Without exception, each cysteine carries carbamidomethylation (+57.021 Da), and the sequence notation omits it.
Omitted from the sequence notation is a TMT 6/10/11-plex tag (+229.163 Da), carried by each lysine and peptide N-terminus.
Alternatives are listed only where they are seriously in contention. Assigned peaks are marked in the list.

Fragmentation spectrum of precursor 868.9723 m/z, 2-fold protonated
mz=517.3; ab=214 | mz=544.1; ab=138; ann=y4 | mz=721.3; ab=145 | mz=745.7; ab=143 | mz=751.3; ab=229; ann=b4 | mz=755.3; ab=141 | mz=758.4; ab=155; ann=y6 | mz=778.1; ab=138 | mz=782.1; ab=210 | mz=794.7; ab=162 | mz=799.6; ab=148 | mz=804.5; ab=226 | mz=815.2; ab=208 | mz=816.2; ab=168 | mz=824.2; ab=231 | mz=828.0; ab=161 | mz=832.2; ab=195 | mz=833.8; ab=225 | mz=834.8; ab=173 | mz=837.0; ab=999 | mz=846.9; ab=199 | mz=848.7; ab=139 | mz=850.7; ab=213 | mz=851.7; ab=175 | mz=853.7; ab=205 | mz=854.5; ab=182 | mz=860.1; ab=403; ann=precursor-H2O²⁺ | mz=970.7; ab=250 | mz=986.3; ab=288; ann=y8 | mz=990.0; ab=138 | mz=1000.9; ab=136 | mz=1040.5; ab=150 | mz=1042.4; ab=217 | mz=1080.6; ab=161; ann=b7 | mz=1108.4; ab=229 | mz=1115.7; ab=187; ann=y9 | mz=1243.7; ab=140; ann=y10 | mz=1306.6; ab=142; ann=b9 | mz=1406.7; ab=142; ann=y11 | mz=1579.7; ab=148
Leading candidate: TYQEDLTLLQQR - 99%
Calculated monoisotopic mass: 1735.9308 Da
Backbone bonds with an ion: 8 of 11
Precursor neutral mass: 1735.930 Da
Stretches of unproven order: D5-L6, Q10-R12

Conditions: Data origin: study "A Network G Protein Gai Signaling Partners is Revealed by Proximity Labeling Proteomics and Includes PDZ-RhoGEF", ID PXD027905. The sample originates from Homo sapiens. The peptides result from digestion with trypsin. The spectra come from Orbitrap Fusion, and fragmentation was by CID. Fragment m/z values are accurate only to about 0.5.